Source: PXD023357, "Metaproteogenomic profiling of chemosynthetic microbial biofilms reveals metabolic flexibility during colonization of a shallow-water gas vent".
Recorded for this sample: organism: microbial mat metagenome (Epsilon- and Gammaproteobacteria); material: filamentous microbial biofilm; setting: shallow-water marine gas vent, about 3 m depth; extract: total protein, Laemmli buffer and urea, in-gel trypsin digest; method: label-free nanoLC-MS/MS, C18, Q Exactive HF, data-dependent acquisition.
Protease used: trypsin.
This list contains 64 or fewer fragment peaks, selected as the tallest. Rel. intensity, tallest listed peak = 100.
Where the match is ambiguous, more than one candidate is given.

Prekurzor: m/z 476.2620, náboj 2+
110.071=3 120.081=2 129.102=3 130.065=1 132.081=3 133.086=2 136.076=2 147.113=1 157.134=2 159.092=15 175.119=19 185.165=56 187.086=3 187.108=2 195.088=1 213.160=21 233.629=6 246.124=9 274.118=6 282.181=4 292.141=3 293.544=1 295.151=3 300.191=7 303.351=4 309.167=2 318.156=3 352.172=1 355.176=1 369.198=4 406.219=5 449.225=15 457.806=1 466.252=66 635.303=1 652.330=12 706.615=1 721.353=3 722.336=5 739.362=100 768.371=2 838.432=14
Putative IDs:
1) IVSWPGHR - 0.99
Backbone bonds with an ion: 6 of 7 | Measured neutral mass: 950.509 Da | Order not shown by the fragments: G6-H7
What each peak is:
y(6) 739.362
y(4) 466.252
a(2) 185.165
b(2) 213.160
y(1) 175.119
y(4)-NH3 449.225
imm W 159.092
y(7) 838.432
y(5) 652.330
SW-CO internal 246.124
b(3) 300.191
SW internal 274.118
y(4)^2 233.629
y(6)-NH3 722.336
y(3) 369.198
b(3)-H2O 282.181
y(5)-NH3^2 318.156
y(6)-H2O 721.353
imm H 110.071
PGH internal 292.141
y(2)-NH3 295.151
VS internal 187.108
y(5)-NH3 635.303
y(3)-NH3 352.172
GH internal 195.088